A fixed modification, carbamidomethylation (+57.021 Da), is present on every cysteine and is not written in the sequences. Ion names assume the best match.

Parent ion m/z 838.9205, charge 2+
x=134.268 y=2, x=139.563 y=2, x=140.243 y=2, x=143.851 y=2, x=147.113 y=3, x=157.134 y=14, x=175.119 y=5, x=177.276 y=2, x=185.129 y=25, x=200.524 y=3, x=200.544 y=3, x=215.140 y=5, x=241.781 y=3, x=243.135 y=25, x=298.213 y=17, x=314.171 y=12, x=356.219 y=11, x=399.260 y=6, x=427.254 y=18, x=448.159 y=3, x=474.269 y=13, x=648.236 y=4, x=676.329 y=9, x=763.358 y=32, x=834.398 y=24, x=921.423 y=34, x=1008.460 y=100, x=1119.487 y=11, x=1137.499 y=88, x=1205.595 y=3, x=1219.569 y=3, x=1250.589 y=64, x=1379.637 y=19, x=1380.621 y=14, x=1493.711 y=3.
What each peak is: 175.119 y1 +R | 474.269 y4 +EAV | 676.329 y6 +SD | 763.358 y7 +S | 834.398 y8 +A | 921.423 y9 +S | 1008.460 y10 +S | 1137.499 y11 +E | 1250.589 y12 +L | 1379.637 y13 +E | 185.129 b2 +AL | 298.213 b3 +L | 427.254 b4 +E | 1119.487 y11-H2O | 157.134 a2 | 399.260 a4 | 215.140 internal LE-CO | 243.135 internal LE | 356.219 internal LLE
Putative IDs: {"ALLELESSASSDEAVR": "99%"}
PTMs: none | Calculated mass: 1675.8265 Da | Error: -0.0 ppm | Bonds covered: 11 of 15 | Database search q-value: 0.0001 | Protein: Regulation of nuclear pre-mRNA domain-containing protein 1B (LOC113501343, A0A7E5WC95) | Taxon: Trichoplusia ni | Neutral mass: 1675.826 Da | Order taken from the database: A1-L2, S11-D12, E13-V15

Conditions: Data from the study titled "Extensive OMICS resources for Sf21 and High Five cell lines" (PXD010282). The study's record names Spodoptera frugiperda and Trichoplusia ni. Sample conditions: strain: High Five; material: cells; extract: tryptic peptides, high pH reversed-phase prefractionated; method: MaxQuant Andromeda peak list, HCD FTMS. Proteolysis: trypsin. Fragments with a clear isotope pattern were recalculated as singly charged ions.